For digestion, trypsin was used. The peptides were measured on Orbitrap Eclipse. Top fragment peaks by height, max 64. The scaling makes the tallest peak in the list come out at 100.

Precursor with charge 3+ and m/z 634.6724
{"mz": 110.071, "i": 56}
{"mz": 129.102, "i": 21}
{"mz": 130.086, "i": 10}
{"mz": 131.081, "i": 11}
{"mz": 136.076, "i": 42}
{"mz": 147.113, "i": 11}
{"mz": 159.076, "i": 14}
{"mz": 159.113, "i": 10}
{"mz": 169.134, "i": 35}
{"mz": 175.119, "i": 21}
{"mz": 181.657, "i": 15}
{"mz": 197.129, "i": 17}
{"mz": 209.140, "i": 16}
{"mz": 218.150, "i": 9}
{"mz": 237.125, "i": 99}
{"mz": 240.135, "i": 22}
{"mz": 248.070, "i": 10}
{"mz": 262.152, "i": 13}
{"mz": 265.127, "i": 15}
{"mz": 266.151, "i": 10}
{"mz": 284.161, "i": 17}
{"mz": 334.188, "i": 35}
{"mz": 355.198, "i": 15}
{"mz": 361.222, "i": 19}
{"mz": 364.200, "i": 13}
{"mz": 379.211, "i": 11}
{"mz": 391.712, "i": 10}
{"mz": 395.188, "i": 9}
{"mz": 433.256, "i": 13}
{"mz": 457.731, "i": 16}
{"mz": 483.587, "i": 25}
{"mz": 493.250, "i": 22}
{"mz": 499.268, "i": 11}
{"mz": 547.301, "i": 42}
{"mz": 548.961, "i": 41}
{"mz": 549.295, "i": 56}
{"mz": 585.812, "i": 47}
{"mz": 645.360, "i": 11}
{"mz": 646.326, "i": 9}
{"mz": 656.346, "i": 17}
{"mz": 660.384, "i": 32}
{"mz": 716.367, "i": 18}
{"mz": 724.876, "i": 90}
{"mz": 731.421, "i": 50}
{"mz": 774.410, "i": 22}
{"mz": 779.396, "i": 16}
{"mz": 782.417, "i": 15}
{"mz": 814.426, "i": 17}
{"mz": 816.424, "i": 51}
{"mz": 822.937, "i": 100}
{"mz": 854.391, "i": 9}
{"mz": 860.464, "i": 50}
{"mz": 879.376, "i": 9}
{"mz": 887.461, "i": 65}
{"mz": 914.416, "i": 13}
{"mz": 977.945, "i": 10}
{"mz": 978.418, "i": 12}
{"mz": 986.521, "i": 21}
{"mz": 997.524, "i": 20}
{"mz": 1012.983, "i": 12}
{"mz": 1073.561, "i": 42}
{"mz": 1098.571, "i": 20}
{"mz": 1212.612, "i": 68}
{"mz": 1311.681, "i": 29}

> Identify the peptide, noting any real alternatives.
ASVPVHVNTHEALWVSR 0.99

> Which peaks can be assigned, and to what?
110.07 imm. H; 131.08 a2; 159.08 b2; 175.12 y1; 240.14 b3-H2O; 262.15 y2; 334.19 int(PVH); 355.20 b4; 361.22 y3; 433.26 int(VPVH); 499.27 y8²⁺; 547.30 y4; 548.96 y14³⁺; 549.30 y14³⁺ iso1; 656.35 y11²⁺; 660.38 y5; 716.37 y12-NH3²⁺; 724.88 y12²⁺; 731.42 y6; 774.41 y13²⁺; 814.43 y14-NH3²⁺; 822.94 y14²⁺; 860.46 y7; 997.52 y8; 1098.57 y9; 1212.61 y10; 1311.68 y11
Likely also present: VPSVAGLDVDAAR [z=2] - 197.13 b2; 284.16 b3; 816.42 y8; 887.46 y9; 1073.56 y11